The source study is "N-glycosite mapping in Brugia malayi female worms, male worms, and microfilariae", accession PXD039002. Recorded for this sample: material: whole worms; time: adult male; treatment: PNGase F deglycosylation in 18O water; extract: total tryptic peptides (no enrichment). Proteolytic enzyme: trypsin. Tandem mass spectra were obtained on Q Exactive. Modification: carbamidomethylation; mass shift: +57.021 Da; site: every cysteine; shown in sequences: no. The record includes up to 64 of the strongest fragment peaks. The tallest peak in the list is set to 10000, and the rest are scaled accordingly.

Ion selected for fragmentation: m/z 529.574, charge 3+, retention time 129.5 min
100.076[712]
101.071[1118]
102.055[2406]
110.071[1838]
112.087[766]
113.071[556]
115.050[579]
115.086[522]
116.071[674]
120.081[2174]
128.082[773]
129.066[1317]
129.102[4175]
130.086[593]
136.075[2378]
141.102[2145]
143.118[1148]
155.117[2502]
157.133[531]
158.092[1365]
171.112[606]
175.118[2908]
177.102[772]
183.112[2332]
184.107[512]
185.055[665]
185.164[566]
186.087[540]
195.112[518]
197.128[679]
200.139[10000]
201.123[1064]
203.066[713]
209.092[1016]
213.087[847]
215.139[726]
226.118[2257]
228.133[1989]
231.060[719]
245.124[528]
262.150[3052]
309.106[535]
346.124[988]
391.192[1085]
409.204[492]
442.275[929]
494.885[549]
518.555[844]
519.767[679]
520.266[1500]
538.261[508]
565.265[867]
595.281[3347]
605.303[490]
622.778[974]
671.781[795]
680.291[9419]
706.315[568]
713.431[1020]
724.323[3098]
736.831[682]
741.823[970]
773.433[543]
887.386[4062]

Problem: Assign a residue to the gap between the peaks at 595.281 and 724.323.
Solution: Observed 129.042, residue mass 129.043, matched to glutamate (E).

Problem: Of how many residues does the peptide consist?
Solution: 13 residues long.

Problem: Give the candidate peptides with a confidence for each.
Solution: NIDDNKYEGFESR
Match confidence: 99%
Next best: -

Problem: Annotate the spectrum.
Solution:
ion	m/z
y1	175.118
y2	262.150
y3	391.192
y4	538.261
y5	595.281
y6	724.323
y7	887.386
y9++	565.265
y10++	622.778
y11++	680.291
y12++	736.831
b2	228.133
y1-NH3	158.092
y2-NH3	245.124
y6-H2O	706.315
y11-NH3++	671.781
a2	200.139
int DD-CO	203.066
int DD	231.060
E immonium	102.055
R-NH3 immonium	112.087
F immonium	120.081
Y immonium	136.075

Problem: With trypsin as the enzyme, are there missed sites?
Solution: 1, on the C-terminal side of K6.

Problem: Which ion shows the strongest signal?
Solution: Ion a2 is the peak at m/z 200.139: the first 2 residues (NI), charge 1+, minus CO.